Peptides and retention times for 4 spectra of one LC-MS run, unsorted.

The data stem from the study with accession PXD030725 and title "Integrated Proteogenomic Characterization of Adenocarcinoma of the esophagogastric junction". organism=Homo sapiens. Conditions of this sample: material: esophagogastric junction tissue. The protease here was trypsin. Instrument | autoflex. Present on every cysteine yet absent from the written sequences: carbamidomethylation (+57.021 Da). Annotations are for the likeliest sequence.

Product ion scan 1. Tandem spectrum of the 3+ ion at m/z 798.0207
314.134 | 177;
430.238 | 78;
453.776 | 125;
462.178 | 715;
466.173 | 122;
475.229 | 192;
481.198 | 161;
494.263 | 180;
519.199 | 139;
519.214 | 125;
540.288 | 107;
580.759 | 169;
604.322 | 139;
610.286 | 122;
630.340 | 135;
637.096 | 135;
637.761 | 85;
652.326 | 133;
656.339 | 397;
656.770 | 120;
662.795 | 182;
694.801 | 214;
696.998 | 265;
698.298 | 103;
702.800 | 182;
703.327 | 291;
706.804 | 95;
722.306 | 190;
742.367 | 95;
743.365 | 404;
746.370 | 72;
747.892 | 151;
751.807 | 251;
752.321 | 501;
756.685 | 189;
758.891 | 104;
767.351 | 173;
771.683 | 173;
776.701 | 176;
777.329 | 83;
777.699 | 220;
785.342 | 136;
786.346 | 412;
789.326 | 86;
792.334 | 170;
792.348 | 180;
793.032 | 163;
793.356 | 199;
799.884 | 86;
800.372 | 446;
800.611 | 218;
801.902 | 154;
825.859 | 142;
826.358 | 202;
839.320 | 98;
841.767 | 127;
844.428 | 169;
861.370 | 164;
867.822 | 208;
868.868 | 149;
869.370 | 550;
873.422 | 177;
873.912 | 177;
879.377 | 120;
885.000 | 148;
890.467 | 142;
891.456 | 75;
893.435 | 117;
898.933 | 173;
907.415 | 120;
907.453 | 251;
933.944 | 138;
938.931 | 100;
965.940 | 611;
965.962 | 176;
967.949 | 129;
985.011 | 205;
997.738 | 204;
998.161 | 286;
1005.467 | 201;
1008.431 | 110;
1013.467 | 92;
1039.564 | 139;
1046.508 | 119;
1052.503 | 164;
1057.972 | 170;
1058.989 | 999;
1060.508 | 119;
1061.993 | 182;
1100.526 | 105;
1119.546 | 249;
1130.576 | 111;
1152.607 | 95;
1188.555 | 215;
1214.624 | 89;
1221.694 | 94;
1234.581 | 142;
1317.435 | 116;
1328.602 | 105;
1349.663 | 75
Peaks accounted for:
y(4)+	430.24
y(6)+	656.34
y(7)+	743.37
y(9)+	1005.47
y(14)++	799.88
y(15)++	873.42
y(17)++	965.94
y(18)++	1058.99
b(3)+	462.18
b(4)+	519.20
b(7)+	907.42
b(10)++	637.76
b(12)++	751.81
b(14)++	868.87
y(10)-H2O+	1100.53
prec-NH3+++	792.35
int SPE	314.13
Leading candidate: M[Oxidation]QWGQFIDHDLDFSPESPAR
Estimated probability: 0.98
Competing matches: none found
RT: 65.0 min

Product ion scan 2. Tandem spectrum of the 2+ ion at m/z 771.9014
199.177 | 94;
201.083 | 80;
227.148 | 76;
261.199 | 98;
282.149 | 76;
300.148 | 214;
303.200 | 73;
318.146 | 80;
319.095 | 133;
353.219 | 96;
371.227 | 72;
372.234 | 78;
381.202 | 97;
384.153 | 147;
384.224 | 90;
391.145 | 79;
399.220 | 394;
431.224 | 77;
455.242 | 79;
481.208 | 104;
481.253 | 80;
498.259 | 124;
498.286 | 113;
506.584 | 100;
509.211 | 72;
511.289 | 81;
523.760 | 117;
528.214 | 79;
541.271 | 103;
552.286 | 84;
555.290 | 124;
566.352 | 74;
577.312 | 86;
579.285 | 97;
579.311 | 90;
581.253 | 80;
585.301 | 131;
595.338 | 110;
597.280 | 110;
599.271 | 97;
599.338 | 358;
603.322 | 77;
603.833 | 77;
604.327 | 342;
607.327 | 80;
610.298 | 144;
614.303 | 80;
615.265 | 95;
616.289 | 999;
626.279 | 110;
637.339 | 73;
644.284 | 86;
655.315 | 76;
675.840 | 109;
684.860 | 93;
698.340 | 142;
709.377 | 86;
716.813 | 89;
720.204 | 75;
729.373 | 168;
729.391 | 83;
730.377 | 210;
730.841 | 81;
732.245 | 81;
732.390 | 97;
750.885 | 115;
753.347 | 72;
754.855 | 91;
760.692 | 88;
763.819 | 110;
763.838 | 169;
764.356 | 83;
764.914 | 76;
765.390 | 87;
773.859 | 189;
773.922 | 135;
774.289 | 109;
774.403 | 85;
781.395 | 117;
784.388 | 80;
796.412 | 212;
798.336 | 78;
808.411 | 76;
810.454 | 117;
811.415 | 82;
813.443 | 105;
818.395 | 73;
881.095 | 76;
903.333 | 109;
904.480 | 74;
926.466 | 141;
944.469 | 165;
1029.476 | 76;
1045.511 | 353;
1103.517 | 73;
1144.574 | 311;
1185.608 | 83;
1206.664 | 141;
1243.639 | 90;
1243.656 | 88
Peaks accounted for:
y(5)+	616.29
y(6)+	729.37
y(8)+	944.47
y(9)+	1045.51
y(10)+	1144.57
y(11)+	1243.66
b(2)+	201.08
b(3)+	300.15
b(4)+	399.22
b(5)+	498.29
b(6)+	599.34
y(5)-NH3+	599.27
y(8)-H2O+	926.47
b(3)-H2O+	282.15
b(8)-H2O+	796.41
a(4)+	371.23
Leading candidate: EAVVVTNTIPQEDK
Estimated probability: 0.99
Competing matches: none found
RT: 32.3 min

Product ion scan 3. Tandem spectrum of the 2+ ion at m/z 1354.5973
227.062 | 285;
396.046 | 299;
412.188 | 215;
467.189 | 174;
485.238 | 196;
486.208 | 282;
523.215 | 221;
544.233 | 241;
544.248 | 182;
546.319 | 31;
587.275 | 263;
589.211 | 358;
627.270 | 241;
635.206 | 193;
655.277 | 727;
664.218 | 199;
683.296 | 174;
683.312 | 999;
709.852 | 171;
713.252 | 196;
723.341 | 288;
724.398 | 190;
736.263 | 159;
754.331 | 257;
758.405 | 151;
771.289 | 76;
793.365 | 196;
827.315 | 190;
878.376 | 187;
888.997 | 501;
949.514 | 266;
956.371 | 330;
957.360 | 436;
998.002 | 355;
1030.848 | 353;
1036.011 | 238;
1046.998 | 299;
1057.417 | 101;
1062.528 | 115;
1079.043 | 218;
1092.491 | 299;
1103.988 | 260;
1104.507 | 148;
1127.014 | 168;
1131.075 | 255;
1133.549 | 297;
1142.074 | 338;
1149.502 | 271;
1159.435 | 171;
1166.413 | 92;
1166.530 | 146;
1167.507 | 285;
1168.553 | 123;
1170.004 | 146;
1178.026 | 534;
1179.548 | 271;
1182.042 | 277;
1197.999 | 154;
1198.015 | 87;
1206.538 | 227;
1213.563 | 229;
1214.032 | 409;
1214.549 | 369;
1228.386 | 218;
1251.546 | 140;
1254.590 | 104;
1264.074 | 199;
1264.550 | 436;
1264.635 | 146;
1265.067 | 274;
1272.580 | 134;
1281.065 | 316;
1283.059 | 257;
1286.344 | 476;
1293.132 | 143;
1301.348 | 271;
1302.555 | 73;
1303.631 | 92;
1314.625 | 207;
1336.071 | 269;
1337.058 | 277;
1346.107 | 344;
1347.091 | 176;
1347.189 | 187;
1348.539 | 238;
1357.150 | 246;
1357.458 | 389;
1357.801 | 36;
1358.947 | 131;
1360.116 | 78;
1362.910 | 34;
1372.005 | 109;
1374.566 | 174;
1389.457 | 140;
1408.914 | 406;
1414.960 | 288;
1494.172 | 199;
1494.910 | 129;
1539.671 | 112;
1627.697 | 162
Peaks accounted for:
y(6)+	683.31
y(7)+	754.33
y(10)+	1166.53
y(22)++	1281.07
b(3)+	412.19
b(5)+	655.28
b(7)+	827.32
b(8)+	956.37
b(20)++	1178.03
b(21)++	1213.56
b(22)++	1264.07
y(4)-H2O+	467.19
y(10)-NH3+	1149.50
b(19)-NH3++	1103.99
prec-NH3++	1346.11
Leading candidate: FTYDQDGEPIQTFHFQAPTMATY
Estimated probability: 0.99
Competing matches: none found
RT: 76.2 min

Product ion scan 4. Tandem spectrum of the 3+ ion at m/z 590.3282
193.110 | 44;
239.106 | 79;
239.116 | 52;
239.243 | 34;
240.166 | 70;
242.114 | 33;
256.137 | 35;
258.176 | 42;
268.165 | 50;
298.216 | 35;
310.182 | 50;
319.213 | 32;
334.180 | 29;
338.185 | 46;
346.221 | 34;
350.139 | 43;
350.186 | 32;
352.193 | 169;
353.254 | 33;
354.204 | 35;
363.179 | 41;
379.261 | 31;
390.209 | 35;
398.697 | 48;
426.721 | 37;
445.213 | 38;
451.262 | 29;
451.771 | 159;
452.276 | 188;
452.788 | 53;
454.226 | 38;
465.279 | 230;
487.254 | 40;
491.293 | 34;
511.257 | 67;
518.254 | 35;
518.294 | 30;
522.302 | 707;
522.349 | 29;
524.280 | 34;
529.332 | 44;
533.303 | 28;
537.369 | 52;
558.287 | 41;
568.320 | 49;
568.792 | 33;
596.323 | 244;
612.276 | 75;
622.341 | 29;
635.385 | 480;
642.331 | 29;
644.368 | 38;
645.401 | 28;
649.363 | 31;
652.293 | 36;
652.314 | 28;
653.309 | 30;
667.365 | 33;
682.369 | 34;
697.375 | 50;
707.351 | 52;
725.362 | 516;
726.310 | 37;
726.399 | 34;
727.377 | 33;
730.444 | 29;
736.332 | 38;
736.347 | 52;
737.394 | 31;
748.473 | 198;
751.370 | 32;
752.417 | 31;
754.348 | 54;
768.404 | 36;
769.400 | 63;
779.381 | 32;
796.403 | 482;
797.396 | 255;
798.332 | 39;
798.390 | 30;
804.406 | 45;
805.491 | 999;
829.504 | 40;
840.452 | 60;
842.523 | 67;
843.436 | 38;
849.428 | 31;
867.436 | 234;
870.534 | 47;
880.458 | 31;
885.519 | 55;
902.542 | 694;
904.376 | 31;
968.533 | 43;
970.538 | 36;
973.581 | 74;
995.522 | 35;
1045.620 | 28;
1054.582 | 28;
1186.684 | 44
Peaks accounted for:
y(2)+	338.19
y(3)+	451.26
y(4)+	522.30
y(5)+	635.39
y(6)+	748.47
y(7)+	805.49
y(8)+	902.54
y(8)++	451.77
y(9)+	973.58
b(2)+	239.12
b(3)+	352.19
b(4)+	465.28
b(5)+	596.32
b(6)+	725.36
b(6)++	363.18
b(7)+	796.40
b(7)++	398.70
b(8)+	867.44
b(10)++	511.26
y(8)-NH3+	885.52
b(6)-H2O+	707.35
b(8)-H2O+	849.43
a(7)+	768.40
int PGL	268.17
int LMEA	445.21
int ILME	487.25
Leading candidate: THILMEAAPGLLALYR
Estimated probability: 0.99
Competing matches: none found
RT: 72.1 min